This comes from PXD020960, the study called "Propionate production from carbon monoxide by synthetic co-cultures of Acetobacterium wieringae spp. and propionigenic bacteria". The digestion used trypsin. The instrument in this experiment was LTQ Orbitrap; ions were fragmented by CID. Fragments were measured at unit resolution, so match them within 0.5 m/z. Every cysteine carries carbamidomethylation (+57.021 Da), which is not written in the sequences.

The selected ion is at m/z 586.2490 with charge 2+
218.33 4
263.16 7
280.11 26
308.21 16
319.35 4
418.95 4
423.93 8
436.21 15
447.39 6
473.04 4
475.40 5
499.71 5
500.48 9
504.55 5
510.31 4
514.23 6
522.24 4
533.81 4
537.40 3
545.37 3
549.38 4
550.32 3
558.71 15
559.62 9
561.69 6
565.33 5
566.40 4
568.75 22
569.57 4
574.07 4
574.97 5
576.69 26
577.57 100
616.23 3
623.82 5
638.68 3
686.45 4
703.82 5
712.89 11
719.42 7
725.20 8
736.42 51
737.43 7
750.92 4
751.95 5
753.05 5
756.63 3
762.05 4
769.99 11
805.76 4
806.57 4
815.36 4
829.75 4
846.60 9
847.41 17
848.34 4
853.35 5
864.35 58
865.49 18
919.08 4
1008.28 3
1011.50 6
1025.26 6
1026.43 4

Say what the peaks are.
218.33	y2
319.35	y3
447.39	y4
736.42	y6
864.35	y7
1011.50	y8
308.21	b2
436.21	b3
725.20	b5
853.35	b6
719.42	y6-NH3
847.41	y7-NH3
423.93	y7-H2O 2+
280.11	a2
577.57	parent-H2O 2+
737.43	y6 iso1
848.34	y7-NH3 iso1
865.49	y7 iso1

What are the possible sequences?
CFQCEQTAK
Assignment confidence: high, 99%
Other candidates: nothing close

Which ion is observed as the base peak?
m/z 577.57 is labelled parent-H2O 2+, which refers to the whole peptide after loss of water.

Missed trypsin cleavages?
Count: 0.

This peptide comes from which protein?
Hydroxylamine reductase (hcp_1, A0A1F2PKQ6, Acetobacterium wieringae), residues 6 to 14 (not unique: other genes encoding it, 1).